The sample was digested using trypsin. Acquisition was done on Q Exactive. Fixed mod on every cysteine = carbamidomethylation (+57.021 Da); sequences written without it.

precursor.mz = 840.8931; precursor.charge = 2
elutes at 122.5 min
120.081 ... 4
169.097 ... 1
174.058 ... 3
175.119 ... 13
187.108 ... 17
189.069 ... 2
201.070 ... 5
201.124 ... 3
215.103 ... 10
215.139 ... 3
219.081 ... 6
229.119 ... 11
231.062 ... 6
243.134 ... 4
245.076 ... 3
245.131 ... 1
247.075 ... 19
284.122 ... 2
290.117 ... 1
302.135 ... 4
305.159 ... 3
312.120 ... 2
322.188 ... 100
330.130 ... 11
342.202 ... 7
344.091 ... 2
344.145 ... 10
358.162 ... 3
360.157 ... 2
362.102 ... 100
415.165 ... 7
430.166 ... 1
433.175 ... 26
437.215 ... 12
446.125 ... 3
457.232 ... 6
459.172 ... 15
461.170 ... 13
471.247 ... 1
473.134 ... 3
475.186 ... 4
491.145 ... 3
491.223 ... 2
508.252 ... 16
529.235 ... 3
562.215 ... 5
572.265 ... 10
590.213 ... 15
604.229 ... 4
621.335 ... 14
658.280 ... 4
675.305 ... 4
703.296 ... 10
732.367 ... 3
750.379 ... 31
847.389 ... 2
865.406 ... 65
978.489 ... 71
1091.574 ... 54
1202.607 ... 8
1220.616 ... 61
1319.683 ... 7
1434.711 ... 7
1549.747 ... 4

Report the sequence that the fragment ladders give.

The precursor has m/z 840.8931 and charge 2+, which gives a neutral mass of 1679.772 Da.

Take water plus a proton (19.018) as the start and read the y series from the C-terminus:
y1 175.119: +156.101 = R
y2 322.188: +147.069 = F
y3 437.215: +115.027 = D
y4 508.252: +71.037 = A
y5 621.335: +113.083 = L/I
y6 750.379: +129.044 = E
y7 865.406: +115.027 = D
y8 978.489: +113.083 = L/I
y9 1091.574: +113.085 = L/I
y10 1220.616: +129.042 = E
y11 1319.683: +99.067 = V
y12 1434.711: +115.028 = D
y13 1549.747: +115.036 = D
Delta (MH+ - last y): 131.03 = M

From a start of one proton (1.007), the b ions read from the N-terminal end:
b2 247.075: +246.068 = a gap consistent with D + M
b3 362.102: +115.027 = D
b4 461.170: +99.068 = V
b5 590.213: +129.043 = E
b6 703.296: +113.083 = L/I

With a calculated mass of 1679.771 Da, MDDVELLDEIADFR is the matched peptide. The steps do not tell L from I, so the letters chosen there are not shown by the ladders.

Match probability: 99%
Matched peaks: imm F (120.081), y1 (175.119), internal DV-CO (187.108), internal VE-CO (201.124), internal DV (215.103), internal EL-CO (215.139), a2 (219.081), internal VE (229.119), internal DD (231.062), internal EL (243.134), internal DE (245.076), b2 (247.075), y2-NH3 (305.159), y2 (322.188), internal DDV (330.130), internal VEL (342.202), b3-H2O (344.091), internal DVE (344.145), internal LDE (358.162), b3 (362.102), a4 (433.175), y3 (437.215), internal DVEL (457.232), internal DDVE (459.172), b4 (461.170), internal ELLD (471.247), y4-NH3 (491.223), y4 (508.252), a5 (562.215), b5 (590.213), y5 (621.335), a6 (675.305), b6 (703.296), y6-H2O (732.367), y6 (750.379), y7-H2O (847.389), y7 (865.406), y8 (978.489), y9 (1091.574), y10-H2O (1202.607), y10 (1220.616), y11 (1319.683), y12 (1434.711), y13 (1549.747)